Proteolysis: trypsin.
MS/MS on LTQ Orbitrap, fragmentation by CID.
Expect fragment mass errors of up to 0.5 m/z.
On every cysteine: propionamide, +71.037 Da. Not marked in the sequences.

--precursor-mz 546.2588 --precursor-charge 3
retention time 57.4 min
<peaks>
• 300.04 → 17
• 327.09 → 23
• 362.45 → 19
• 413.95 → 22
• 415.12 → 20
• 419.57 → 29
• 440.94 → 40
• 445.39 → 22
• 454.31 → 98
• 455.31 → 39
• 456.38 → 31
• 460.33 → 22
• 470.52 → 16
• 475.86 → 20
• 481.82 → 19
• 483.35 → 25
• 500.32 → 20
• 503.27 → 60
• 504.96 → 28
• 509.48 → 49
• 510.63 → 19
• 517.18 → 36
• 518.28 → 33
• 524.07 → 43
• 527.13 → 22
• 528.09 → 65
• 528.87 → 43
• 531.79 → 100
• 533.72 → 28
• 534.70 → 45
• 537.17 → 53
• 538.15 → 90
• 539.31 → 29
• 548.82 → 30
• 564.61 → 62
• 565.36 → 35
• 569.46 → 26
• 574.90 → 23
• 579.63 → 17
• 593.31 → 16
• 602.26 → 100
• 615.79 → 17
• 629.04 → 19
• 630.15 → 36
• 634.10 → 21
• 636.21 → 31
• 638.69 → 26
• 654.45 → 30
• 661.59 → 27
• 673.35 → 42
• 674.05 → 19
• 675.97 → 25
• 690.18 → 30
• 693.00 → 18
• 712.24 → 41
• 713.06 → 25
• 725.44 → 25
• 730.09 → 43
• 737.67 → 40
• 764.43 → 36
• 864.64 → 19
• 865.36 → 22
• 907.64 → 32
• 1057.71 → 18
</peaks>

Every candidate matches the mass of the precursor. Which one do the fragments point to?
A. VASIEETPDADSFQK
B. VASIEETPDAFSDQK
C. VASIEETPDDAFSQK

C. b and y ion matches: 10 for A, 9 for B and 12 for C.

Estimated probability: 99%
Identified fragments: y3 362.45, y8^2+ 454.31, b5 500.32, y9^2+ 504.96, y4 509.48, y4 isotope 510.63, y10^2+ 569.46, y11^2+ 634.10, b12^2+ 638.69, y8 907.64, b10 1057.71